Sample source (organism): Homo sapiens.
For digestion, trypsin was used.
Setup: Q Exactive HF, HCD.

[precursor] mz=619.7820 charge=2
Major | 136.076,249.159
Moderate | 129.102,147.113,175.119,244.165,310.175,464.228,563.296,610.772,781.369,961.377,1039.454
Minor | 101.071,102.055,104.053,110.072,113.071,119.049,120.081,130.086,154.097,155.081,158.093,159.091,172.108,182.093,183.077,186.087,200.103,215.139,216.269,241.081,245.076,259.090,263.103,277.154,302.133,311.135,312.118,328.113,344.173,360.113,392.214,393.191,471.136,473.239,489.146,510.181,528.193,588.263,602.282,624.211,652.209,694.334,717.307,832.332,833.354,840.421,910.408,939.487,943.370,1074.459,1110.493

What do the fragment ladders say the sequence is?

At charge 2+, a precursor m/z of 619.7820 gives a neutral mass of 1237.549 Da.

y ions read from the C-terminal end; the starting point is water plus a proton (19.018):
y1 175.119: +156.101 = R
y3 393.191: +218.072 = a gap that fits A + M(+15.99), or M + S (order open)
y4 464.228: +71.037 = A
y5 563.296: +99.068 = V
y6 694.334: +131.038 = M
y7 781.369: +87.035 = S
y8 910.408: +129.039 = E
y9 1039.454: +129.046 = E
y10 1110.493: +71.039 = A
Subtracting the last y ion from MH+: 128.06 = Q

These singly charged ions give only part of the sequence: QAEESMVA{218.072}R.

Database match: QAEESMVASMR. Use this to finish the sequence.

218.072: SM, 218.073 by calculation
The peptide's calculated mass is 1237.543 Da.

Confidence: very high
Annotated peaks:
* 101.071 = a1
* 102.055 = imm. E
* 104.053 = imm. M
* 158.093 = y1-NH3
* 172.108 = a2
* 175.119 = y1
* 182.093 = b2-H2O
* 183.077 = b2-NH3
* 200.103 = b2
* 311.135 = b3-H2O
* 312.118 = b3-NH3
* 393.191 = y3
* 464.228 = y4
* 528.193 = b5-NH3
* 563.296 = y5
* 610.772 = p-H2O^2+
* 694.334 = y6
* 781.369 = y7
* 910.408 = y8
* 1039.454 = y9
* 1110.493 = y10